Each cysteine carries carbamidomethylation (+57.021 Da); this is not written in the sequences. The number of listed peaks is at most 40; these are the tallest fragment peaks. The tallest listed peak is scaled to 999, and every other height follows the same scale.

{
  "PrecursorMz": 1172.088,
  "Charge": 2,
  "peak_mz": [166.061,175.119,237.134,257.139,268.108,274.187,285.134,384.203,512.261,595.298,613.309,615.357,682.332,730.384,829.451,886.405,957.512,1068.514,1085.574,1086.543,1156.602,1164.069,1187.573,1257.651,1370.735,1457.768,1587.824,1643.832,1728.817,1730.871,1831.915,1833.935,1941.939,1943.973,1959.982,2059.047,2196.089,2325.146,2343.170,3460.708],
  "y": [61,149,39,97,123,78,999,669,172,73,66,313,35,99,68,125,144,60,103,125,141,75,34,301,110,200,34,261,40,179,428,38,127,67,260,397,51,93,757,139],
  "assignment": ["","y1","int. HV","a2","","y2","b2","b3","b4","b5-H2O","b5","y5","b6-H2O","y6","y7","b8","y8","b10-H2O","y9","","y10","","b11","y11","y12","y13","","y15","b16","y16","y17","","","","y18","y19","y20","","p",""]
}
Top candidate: FHVQTSGESLTAQQVDNNIVR
Match confidence: 0.99
Formula: C99H159N31O35
Share of listed intensity explained: 88%
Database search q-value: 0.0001
Species: Nitrososphaera viennensis
Observed mass: 2342.161 Da

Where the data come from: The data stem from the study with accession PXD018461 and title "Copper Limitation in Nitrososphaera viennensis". organism=Nitrososphaera viennensis EN76. Sample conditions: strain: EN76; material: cells; treatment: copper limitation (TETA chelator); time: 13 days; extract: TRIzol protein extract. Digestion of the proteins employed trypsin. Instrument for these spectra: Q Exactive Plus. Processing: isotope clusters collapsed and converted to charge 1; other peaks left as measured.